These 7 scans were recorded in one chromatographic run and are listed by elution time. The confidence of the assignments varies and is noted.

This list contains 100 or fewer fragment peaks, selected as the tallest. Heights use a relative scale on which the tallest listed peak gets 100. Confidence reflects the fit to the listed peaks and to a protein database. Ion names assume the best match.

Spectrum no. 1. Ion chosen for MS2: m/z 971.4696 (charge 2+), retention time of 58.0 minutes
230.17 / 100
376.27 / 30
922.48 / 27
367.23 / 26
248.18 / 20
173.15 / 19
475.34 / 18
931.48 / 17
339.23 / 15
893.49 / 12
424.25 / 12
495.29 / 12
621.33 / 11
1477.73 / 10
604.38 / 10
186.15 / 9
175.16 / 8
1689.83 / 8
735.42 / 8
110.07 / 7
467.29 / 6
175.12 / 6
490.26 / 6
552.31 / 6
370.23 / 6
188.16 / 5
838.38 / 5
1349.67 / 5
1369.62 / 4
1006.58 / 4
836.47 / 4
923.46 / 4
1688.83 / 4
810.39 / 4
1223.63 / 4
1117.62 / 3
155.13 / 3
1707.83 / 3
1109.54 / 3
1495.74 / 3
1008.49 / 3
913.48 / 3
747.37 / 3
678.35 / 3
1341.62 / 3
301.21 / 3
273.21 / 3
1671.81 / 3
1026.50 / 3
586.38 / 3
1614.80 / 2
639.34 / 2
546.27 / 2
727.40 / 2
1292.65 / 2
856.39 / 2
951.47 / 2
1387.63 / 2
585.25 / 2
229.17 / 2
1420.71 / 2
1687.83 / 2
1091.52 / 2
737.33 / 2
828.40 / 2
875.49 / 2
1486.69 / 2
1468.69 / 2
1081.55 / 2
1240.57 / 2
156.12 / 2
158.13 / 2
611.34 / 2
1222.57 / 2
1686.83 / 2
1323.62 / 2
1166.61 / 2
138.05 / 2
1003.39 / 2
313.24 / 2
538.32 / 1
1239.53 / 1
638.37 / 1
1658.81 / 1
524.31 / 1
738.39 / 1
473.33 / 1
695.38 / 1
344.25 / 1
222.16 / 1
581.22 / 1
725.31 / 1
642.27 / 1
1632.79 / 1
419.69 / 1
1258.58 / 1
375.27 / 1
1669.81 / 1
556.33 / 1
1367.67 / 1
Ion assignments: imm(H) 110.07, whole tag 230.17, a1 339.23, b1 367.23, y1 376.27, b7-98(2+) 419.69, b2 424.25, a3 467.29, y2 475.34, b3 495.29, a4 524.31, b4 552.31, y3-18 586.38, y3 604.38, b5-98 621.33, b6-98 678.35, y4 735.42, y5 836.47, b7-98 838.38, y6-18 875.49, y6 893.49, prec-98(2+) 922.48, b8-98 951.47, y7 1006.58, b9-98 1008.49, b10-98 1109.54, y8 1166.61, y9 1223.63, b11-98 1240.57, y10-98 1292.65, y11-98 1349.67, b12-98 1369.62, y12-98 1420.71, b13-98 1468.69, y13-98 1477.73
Top candidate: (+229.16)-HGAGS(+79.97)GC(+57.02)LGTMEVK(+229.16)
Est. probability: 99%
Modifications: a TMT 6/10/11-plex tag on the N-terminus, phosphorylation on S5, carbamidomethylation on C7 and a TMT 6/10/11-plex tag on K14 | Precursor mass error: -0.4 ppm | Taxon: Homo sapiens

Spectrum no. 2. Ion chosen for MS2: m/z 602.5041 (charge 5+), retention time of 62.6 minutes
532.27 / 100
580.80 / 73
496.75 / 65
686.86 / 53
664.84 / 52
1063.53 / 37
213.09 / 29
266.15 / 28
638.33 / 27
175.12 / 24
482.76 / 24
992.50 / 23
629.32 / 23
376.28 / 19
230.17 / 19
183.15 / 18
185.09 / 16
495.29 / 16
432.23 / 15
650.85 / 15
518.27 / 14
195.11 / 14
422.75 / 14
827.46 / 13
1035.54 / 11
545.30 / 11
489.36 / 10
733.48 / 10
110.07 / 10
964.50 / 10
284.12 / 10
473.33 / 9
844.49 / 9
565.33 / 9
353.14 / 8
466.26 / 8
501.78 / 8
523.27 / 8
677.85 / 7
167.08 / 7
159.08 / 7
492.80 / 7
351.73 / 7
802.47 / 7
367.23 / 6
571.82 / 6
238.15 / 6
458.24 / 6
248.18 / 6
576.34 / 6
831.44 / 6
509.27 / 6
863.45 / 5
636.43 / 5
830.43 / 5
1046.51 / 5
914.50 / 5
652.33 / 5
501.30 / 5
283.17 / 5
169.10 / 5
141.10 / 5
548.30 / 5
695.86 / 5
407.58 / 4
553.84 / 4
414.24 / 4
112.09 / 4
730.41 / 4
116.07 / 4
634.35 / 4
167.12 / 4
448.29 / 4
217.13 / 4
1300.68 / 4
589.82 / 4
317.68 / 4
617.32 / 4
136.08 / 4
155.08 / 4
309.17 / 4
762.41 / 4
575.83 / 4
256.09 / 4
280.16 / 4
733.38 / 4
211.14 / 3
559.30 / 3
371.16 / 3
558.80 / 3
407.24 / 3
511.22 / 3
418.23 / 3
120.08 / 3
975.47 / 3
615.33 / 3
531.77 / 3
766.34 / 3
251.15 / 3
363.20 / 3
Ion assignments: imm(H) 110.07, imm(R-17) 112.09, imm(F) 120.08, internal-AP-28 141.10, internal-AS 159.08, internal-SP-18 167.08, internal-PP-28 167.12, internal-AP 169.10, y1 175.12, internal-PL-28 183.15, internal-SP 185.09, internal-PP 195.11, internal-PL 211.14, internal-PD 213.09, whole tag 230.17, b2(2+) 251.15, internal-APP 266.15, y4(2+) 283.17, internal-PDA 284.12, y5-98(2+) 317.68, internal-PPAP 363.20, internal-PDAS 371.16, y7-98(2+) 422.75, b5(2+) 432.23, y8-98(2+) 466.26, b6(2+) 496.75, b2 501.30, y9-98(2+) 501.78, b7-18(2+) 523.27, b7(2+) 532.27, y10-98(2+) 545.30, y4-17 548.30, y4 565.33, b8(2+) 580.80, b9(2+) 629.32, y5-98 634.35, y12-98(2+) 638.33, b10(2+) 664.84, y13-98(2+) 686.86, y7-98 844.49, b5 863.45, a6 964.50, b6-17 975.47, b6 992.50, a7 1035.54, b7-17 1046.51, b7 1063.53
Top candidate: (+229.16)-RDFTNEAPPAPLPDASASPLS(+79.97)PHRR
Est. probability: 99%
Modifications: a TMT 6/10/11-plex tag on the N-terminus and phosphorylation on S21 | Precursor mass error: -0.9 ppm | Taxon: Homo sapiens

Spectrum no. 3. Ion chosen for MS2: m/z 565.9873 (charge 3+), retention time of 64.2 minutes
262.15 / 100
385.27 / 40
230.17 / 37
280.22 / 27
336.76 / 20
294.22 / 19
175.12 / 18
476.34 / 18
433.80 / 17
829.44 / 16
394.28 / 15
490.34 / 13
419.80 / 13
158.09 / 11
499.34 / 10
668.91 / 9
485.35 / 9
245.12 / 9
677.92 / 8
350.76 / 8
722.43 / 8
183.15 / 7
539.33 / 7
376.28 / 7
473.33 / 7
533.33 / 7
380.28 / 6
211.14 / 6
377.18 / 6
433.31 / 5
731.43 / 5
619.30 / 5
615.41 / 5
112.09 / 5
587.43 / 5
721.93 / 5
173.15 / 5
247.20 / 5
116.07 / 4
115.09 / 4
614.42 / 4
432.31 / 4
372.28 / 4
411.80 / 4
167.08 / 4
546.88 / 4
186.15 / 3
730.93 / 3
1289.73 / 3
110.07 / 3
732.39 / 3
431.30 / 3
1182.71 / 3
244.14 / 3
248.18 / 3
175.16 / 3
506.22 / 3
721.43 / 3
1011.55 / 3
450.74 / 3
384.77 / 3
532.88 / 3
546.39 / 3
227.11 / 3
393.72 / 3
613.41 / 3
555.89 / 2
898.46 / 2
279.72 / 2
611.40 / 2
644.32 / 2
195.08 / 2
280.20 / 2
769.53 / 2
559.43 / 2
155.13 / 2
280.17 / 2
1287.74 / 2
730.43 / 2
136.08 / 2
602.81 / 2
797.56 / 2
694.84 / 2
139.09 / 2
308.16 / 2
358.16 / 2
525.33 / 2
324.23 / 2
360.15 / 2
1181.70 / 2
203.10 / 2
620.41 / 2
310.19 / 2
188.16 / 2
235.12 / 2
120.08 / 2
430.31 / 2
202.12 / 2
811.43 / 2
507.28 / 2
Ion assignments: imm(R-17) 112.09, y1-17 158.09, y1 175.12, internal-PI-28 183.15, internal-PI 211.14, whole tag 230.17, y2-18 244.14, y2-17 245.12, y2 262.15, b1(2+) 294.22, internal-PII 324.23, b2(2+) 350.76, internal-IED 358.16, y3-17 360.15, y3 377.18, b3-98(2+) 385.27, b4-98(2+) 433.80, b5-98(2+) 490.34, y4 506.22, prec-98(3+) 533.33, b5(2+) 539.33, b6-98(2+) 546.88, a1 559.43, b1 587.43, b7-98(2+) 611.40, y5 619.30, b8-98(2+) 668.91, y6 732.39, b3-98 769.53, y7-18 811.43, y7 829.44, y8-98 898.46, y9-98 1011.55
Top candidate: (+229.16)-K(+229.16)LS(+79.97)PIIEDSR
Est. probability: 99%
Modifications: a TMT 6/10/11-plex tag on the N-terminus, a TMT 6/10/11-plex tag on K1 and phosphorylation on S3 | Precursor mass error: +1.6 ppm | Taxon: Homo sapiens

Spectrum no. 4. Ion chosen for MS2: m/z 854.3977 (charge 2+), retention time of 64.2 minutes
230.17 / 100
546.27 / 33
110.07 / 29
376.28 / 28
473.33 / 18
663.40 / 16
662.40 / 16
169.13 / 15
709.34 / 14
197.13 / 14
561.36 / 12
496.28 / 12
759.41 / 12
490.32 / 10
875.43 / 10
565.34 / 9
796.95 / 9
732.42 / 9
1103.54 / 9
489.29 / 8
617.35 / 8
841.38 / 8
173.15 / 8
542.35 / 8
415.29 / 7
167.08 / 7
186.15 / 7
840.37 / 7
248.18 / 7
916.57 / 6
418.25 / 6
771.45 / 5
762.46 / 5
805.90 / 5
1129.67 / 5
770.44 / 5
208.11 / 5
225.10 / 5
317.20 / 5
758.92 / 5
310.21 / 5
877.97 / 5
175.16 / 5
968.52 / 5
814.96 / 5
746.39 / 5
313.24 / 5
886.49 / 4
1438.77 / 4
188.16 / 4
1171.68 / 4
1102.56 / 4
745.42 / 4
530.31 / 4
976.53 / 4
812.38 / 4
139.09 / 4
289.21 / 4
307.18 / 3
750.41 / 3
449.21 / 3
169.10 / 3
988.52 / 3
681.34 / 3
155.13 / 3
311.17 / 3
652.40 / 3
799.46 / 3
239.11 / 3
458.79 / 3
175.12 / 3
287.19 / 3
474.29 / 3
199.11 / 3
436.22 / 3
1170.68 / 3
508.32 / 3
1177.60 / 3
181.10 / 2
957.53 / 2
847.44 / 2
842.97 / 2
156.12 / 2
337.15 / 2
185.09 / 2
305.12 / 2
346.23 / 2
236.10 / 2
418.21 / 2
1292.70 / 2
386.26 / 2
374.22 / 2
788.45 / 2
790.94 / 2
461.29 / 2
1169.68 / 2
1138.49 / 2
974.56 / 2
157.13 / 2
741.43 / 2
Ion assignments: whole tag 230.17, b1 287.19, a2 346.23, b2 374.22, y1 376.28, y2 473.33, y3-98 542.35, b4 546.27, a5 681.34, b5 709.34, y5-98 770.44, a6 812.38, b6 840.37
Top candidate: (+229.16)-GSGDYMPMS(+79.97)PK(+229.16)
Est. probability: 99%
Modifications: a TMT 6/10/11-plex tag on the N-terminus, phosphorylation on S9 and a TMT 6/10/11-plex tag on K11 | Precursor mass error: -0.4 ppm | Taxon: Homo sapiens

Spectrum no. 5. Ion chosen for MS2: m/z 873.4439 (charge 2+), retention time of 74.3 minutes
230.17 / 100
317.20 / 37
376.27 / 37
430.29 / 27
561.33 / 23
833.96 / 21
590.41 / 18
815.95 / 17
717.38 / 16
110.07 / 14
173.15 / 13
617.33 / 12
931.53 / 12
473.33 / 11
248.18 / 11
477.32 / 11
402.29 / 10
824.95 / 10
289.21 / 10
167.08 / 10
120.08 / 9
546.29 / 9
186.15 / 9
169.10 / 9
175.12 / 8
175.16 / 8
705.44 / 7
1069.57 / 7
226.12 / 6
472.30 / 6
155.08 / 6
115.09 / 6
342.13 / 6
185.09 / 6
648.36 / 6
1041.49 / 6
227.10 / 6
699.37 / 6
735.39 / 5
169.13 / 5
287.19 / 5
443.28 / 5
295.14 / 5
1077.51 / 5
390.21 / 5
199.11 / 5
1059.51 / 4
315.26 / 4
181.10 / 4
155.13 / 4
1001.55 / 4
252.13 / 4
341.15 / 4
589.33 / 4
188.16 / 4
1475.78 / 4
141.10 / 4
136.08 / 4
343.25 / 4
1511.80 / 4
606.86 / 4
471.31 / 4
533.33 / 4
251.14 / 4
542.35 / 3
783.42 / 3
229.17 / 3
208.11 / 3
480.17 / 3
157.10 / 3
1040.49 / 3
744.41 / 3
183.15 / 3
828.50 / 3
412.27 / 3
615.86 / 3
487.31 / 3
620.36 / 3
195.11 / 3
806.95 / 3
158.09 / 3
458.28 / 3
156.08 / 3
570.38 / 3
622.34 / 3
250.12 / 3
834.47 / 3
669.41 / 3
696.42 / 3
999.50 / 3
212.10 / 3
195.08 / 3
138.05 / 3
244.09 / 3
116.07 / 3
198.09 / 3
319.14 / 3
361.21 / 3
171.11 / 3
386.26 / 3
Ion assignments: whole tag 230.17, a1 289.21, b1 317.20, internal-PED 342.13, y1 376.27, a2 402.29, b2-18 412.27, b2 430.29, y2 477.32, a3 533.33, b3 561.33, y3 590.41, a4 620.36, b4 648.36, y4 705.44, b5-98 717.38, y5 834.47, y6 931.53
Top candidate: (+229.16)-SLMSS(+79.97)PEDLTK(+229.16)
Est. probability: 98%
Modifications: a TMT 6/10/11-plex tag on the N-terminus, phosphorylation on S5 and a TMT 6/10/11-plex tag on K11 | Precursor mass error: +0.5 ppm | Taxon: Homo sapiens

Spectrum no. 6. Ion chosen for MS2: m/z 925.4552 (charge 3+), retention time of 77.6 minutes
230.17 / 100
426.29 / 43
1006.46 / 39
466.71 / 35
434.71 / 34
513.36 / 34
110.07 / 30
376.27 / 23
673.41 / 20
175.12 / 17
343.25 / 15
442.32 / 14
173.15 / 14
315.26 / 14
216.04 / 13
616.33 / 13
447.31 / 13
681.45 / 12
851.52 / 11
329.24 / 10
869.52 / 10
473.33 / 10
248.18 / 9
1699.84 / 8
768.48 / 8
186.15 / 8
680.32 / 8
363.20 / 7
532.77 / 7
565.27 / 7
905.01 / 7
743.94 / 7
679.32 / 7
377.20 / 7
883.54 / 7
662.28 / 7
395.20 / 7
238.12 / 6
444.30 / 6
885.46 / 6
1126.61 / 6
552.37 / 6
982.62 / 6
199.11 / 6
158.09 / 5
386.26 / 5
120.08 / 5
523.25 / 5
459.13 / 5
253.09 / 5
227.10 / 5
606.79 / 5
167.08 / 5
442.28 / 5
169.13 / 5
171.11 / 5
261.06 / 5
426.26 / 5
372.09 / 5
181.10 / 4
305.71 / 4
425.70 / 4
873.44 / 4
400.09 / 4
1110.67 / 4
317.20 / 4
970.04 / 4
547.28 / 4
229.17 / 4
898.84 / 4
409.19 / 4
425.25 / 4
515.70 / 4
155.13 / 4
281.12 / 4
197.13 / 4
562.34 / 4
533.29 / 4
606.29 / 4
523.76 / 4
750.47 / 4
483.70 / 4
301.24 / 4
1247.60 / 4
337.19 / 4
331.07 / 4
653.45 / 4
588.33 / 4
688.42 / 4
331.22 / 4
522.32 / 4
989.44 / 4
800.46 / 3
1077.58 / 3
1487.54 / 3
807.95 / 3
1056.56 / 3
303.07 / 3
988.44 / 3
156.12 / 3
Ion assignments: y1-17 158.09, y1 175.12, imm(Y(ph)) 216.04, whole tag 230.17, a1 301.24, b1 329.24, b2 442.32, internal-SY(+79.97)Q 459.13, b3 513.36, y5 565.27, a5 653.45, y6-17 662.28, y6 679.32, b5 681.45, b6-18 750.47, b6 768.48, b7-18 851.52, b7 869.52, b8 982.62, y9-18 988.44, y9-17 989.44, y9 1006.46, b9 1110.67, y11 1247.60
Top candidate: (+229.16)-VLAPASTLQSSY(+79.97)QIPTENSMTAR
Est. probability: 50%
Next best: (+229.16)-VLAPASTLQSS(+79.97)YQIPTENSMTAR (25%); (+229.16)-VLAPASTLQS(+79.97)SYQIPTENSMTAR (20%)
These differ only in where the modification sits.
Taxon: Homo sapiens

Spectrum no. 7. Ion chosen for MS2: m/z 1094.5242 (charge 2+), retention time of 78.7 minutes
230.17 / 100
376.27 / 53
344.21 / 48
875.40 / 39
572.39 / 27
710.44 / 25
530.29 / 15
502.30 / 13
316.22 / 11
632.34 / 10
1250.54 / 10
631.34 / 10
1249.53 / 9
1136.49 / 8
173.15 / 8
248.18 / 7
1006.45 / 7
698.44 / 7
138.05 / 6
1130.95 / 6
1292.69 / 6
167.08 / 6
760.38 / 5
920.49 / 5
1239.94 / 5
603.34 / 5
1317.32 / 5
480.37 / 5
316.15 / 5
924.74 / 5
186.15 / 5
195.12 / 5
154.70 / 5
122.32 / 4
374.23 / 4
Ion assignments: whole tag 230.17, a1 316.22, b1 344.21, y1 376.27, a2 502.30, b2 530.29, y3 572.39, a3 603.34, b3 631.34, b4 760.38, b5 875.40, b6 1006.45, b9 1249.53, b9 M+1 1250.54
Top candidate: (+229.16)-NWTEDMEGGISS(+79.97)PVK(+229.16)
Est. probability: 75%
Next best: (+229.16)-NWTEDMEGGIS(+79.97)SPVK(+229.16) (20%)
These differ only in where the modification sits.
Taxon: Homo sapiens

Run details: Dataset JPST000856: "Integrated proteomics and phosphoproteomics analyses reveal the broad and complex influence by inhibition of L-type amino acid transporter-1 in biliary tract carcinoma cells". Material from Homo sapiens was analysed. The sample: strain: HuCCT1; material: biliary tract cancer cells; extract: IMAC phosphopeptide enrichment. Enzyme used for proteolysis: trypsin. Mass spectrometer: Q Exactive.